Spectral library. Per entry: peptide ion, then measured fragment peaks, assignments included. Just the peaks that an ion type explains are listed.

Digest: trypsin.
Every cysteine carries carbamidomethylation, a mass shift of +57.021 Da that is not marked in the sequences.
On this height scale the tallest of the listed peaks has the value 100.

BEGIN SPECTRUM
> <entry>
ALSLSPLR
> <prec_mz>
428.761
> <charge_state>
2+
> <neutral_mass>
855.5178
m/z,Height %,assignment
672.397,100,y6
472.281,45,b5
185.127,30,b2
175.119,23,y1
157.132,20,a2
454.260,12,b5-18
385.244,8,b4
569.334,5,b6
254.147,4,b3-18
368.227,4,y3-17
384.250,4,y7-18(2+)
288.202,3,y2
END SPECTRUM
Match probability: 90%